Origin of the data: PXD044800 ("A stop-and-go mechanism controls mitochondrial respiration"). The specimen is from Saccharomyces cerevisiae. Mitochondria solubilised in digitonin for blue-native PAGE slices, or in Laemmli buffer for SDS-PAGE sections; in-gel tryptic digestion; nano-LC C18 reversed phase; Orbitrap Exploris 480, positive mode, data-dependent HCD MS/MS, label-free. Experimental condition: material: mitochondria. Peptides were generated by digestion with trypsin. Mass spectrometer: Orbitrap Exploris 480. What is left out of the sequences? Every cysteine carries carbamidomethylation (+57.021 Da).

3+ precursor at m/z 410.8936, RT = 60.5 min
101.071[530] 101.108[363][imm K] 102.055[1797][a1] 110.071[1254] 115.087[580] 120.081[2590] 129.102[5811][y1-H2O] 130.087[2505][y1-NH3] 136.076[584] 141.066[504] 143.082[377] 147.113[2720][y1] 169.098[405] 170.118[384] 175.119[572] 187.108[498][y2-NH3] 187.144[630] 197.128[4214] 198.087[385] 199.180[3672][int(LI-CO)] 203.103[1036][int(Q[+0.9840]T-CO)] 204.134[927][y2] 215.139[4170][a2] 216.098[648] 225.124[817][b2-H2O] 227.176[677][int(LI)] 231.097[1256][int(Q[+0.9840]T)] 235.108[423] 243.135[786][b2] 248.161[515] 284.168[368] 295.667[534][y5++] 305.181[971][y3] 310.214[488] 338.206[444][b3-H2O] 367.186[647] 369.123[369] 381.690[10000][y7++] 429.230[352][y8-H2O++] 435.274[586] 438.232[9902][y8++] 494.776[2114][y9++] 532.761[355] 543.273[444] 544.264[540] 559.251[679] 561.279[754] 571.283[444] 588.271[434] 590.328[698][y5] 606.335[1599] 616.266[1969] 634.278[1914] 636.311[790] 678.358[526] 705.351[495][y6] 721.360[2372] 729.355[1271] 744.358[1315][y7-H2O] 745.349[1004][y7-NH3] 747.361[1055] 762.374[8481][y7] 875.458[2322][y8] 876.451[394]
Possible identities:
#1 ELIIGDRQ[+0.9840]TGK: 0.99
PTMs: deamidation on Q8
Chemical formula: C52H91N15O19
Calculated mass: 1229.6616 Da
Intensity explained: 67%
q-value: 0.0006
Source protein: ATP synthase subunit alpha, mitochondrial (ATP1, P07251)
Residues: 202-212
Protein's organism: Saccharomyces cerevisiae
Neutral mass: 1229.659 Da